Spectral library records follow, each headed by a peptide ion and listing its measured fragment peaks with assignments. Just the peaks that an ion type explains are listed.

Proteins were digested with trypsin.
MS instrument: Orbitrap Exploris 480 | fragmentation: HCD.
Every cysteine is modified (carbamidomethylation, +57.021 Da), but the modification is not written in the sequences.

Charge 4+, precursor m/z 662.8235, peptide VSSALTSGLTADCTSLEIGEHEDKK
[129.102 100] y_1-H2O
[130.086 13] y_1-NH3
[147.113 35] y_1
[159.113 32] a_2
[169.097 13] b_2-H2O
[187.108 33] b_2
[228.098 11] int. SSA-H2O
[246.108 10] int. SSA
[256.129 9] b_3-H2O
[275.207 23] y_2
[359.193 10] int. SSAL
[541.303 12] b_6-H2O
[599.307 10] y_10^2
[642.824 14] y_11^2
[656.334 11] y_5
[685.350 14] b_8-H2O
[693.347 25] y_12^2
[703.365 13] b_8
[773.366 27] y_13^2
[825.365 9] y_7-NH3
[830.874 55] y_14^2
[842.399 26] y_7
[866.397 51] y_15^2
[916.921 55] y_16^2
[955.481 17] y_8
[973.449 18] y_17^2
[1001.973 10] y_18^2
[1036.982 12] y_19-NH3^2
[1045.494 13] y_19^2
[1084.529 15] y_9
[1087.011 13] y_20-H2O^2
[1096.020 9] y_20^2
[1284.646 10] y_11
Certainty: 0.99

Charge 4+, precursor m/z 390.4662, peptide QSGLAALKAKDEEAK
[101.071 17] a_1
[102.055 13] E immonium
[129.102 100] y_1-H2O
[130.087 14] y_1-NH3
[147.113 28] y_1
[199.071 12] b_2-NH3
[201.123 7] y_2-NH3
[218.150 16] y_2
[242.151 4] int. GLA
[255.109 6] b_3-H2O
[258.145 5] int. SGL
[347.191 4] y_3
[358.451 5] y_14^4
[368.201 17] y_10^3
[369.182 6] b_4-NH3
[385.964 30] p-H2O^4
[386.213 28] p-NH3^4
[395.702 6] y_7^2
[429.584 4] y_12^3
[439.229 10] b_5-H2O
[440.220 5] b_5-NH3
[448.591 10] y_13^3
[459.747 21] y_8^2
[471.588 4] b_14^3
[476.238 4] y_4
[510.265 9] b_6-H2O
[516.291 20] y_9^2
[551.808 29] y_10^2
[578.327 6] y_11-H2O^2
[578.813 4] y_11-NH3^2
[587.327 62] y_11^2
[591.259 8] y_5
[643.867 4] y_12^2
[719.351 6] y_6
[772.387 4] y_7-H2O
[790.393 19] y_7
[918.494 6] y_8
Certainty: 0.99

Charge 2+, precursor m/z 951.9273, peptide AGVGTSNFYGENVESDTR
[101.071 6] a_2
[136.076 6] Y immonium
[159.076 4] int. GT
[175.119 8] y_1
[200.140 3] a_3
[202.083 3] int. SN
[228.135 5] b_3
[276.167 43] y_2
[285.157 4] b_4
[315.167 3] int. GVGT
[358.210 6] a_5
[368.194 8] b_5-H2O
[386.204 5] b_5
[391.194 6] y_3
[455.226 7] b_6-H2O
[478.225 22] y_4
[569.270 4] b_7-H2O
[570.253 8] b_7-NH3
[587.273 4] b_7
[589.260 3] y_5-H2O
[607.267 25] y_5
[706.340 17] y_6
[716.334 9] b_8-H2O
[717.324 9] b_8-NH3
[734.345 11] b_8
[820.378 28] y_7
[829.363 5] y_15-H2O^2
[838.365 7] y_15^2
[869.410 3] a_9
[879.393 9] b_9-H2O
[887.894 4] y_16^2
[897.411 5] b_9
[916.403 4] y_17^2
[949.425 14] y_8
[988.429 4] y_9-H2O
[1006.443 100] y_9
[1151.492 3] y_10-H2O
[1169.507 91] y_10
[1316.576 39] y_11
[1413.591 3] y_12-NH3
[1430.619 29] y_12
[1500.634 4] y_13-NH3
[1517.650 34] y_13
[1618.700 7] y_14
[1675.726 10] y_15
Certainty: 0.99

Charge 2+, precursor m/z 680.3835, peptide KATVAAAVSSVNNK
[101.107 8] a_1
[129.102 100] y_1-H2O
[130.086 8] y_1-NH3
[145.097 9] int. AT-CO
[147.113 22] y_1
[155.081 5] int. AT-H2O
[173.092 7] int. AT
[183.113 7] b_2-NH3
[200.139 45] b_2
[244.129 5] y_2-NH3
[261.155 10] y_2
[301.188 7] b_3
[358.171 4] y_3-NH3
[375.199 16] y_3
[382.248 5] b_4-H2O
[400.256 13] b_4
[453.284 5] b_5-H2O
[471.293 12] b_5
[474.269 4] y_4
[542.330 13] b_6
[561.300 8] y_5
[631.310 4] y_6-NH3
[648.333 26] y_6
[712.437 14] b_8
[747.400 21] y_7
[818.438 35] y_8
[868.489 4] b_10-H2O
[872.452 4] y_9-NH3
[886.508 5] b_10
[889.467 48] y_9
[960.512 49] y_10
[967.559 7] b_11-H2O
[1059.580 16] y_11
[1099.621 6] b_12
[1143.595 4] y_12-NH3
[1160.628 26] y_12
[1213.647 5] b_13
[1214.647 7] y_13-NH3
[1231.665 18] y_13
Certainty: 0.99

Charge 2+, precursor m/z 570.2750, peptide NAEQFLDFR
[101.071 35] Q immonium
[102.055 51] E immonium
[120.081 100] F immonium
[158.092 77] a_2
[169.061 14] b_2-NH3
[175.119 37] y_1
[186.087 60] b_2
[315.129 27] b_3
[322.187 89] y_2
[437.214 28] y_3
[550.299 29] y_4
[697.367 65] y_5
[808.406 18] y_6-NH3
[825.425 69] y_6
[936.454 14] y_7-H2O
[954.468 78] y_7
[1025.506 12] y_8
Certainty: 0.99